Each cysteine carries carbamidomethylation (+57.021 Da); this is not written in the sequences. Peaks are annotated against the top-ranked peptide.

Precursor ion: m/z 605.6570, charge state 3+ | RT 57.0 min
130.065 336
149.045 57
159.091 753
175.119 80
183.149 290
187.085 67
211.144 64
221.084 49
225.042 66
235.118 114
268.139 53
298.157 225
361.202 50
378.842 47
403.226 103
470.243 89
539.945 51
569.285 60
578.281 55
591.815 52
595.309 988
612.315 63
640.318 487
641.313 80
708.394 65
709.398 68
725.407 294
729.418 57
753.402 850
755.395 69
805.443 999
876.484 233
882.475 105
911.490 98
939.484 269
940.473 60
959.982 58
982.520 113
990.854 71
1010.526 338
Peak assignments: 159.091 imm(W) | 175.119 y1 | 183.149 internal PL-CO | 211.144 internal PL | 235.118 internal PH | 268.139 b2 | 298.157 y4++ | 361.202 y2 | 403.226 y6++ | 470.243 b8++ | 569.285 b5 | 578.281 y4-NH3 | 595.309 y4 | 640.318 b6 | 708.394 y5 | 725.407 a7 | 753.402 b7 | 805.443 y6 | 876.484 y7 | 911.490 a8 | 939.484 b8 | 982.520 a9 | 1010.526 b9
ID: [Gln->pyro-Glu]-QRPGFAIWAPLPHWR
Match confidence: secure
Modified residues: cyclisation to pyroglutamate on the N-terminus
Molecular formula: C89H123N25O17
Calculated monoisotopic mass: 1813.9529 Da
Mass error: -2.0 ppm
Intensity explained: 83%
Bond coverage: 10 of 14
Species: Homo sapiens
Measured neutral mass: 1813.949 Da

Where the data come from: Source species: Homo sapiens. Peptides were generated by digestion with trypsin. Ion dissociation was performed by HCD.